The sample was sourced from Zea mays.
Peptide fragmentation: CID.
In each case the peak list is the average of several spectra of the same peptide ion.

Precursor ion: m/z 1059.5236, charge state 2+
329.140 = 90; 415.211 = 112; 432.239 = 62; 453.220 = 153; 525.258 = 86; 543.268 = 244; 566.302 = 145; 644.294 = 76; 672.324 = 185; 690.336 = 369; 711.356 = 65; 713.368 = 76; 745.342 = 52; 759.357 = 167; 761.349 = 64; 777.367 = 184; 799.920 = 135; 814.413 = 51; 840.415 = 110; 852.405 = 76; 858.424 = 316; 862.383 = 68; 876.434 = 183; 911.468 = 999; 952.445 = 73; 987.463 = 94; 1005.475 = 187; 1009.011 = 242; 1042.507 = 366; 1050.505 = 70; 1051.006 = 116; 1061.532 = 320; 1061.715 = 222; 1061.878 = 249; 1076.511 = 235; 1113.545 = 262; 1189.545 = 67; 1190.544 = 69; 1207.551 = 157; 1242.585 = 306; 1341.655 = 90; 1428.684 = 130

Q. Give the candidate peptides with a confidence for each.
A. TIAEQFSVEAMPTFLFMR
Est. probability: 0.99

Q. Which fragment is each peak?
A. 329.140 int(AEQ); 415.211 b4; 453.220 y3; 525.258 b5-H2O; 543.268 b5; 566.302 y4; 672.324 b6-H2O; 690.336 b6; 713.368 y5; 759.357 b7-H2O; 777.367 b7; 814.413 y6; 852.405 y14++; 858.424 b8-H2O; 876.434 b8; 911.468 y7; 952.445 y16++; 987.463 b9-H2O; 1005.475 b9; 1042.507 y8; 1050.505 prec-H2O++; 1051.006 prec-H2O++ isotope; 1076.511 b10; 1113.545 y9; 1189.545 b11-H2O; 1190.544 b11-H2O isotope; 1207.551 b11; 1242.585 y10; 1341.655 y11; 1428.684 y12

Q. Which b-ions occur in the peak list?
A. b4, b5, b6, b7, b8, b9, b10 and b11.

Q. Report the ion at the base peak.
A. It is y7 at m/z 911.468: the last 7 residues (PTFLFMR), charge 1+.

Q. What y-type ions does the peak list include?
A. y3, y4, y5, y6, y7, y8, y9, y10, y11, y12, y14 and y16.

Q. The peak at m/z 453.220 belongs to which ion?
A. That's y3 at m/z 453.220, in other words the last 3 residues (FMR), charge 1+.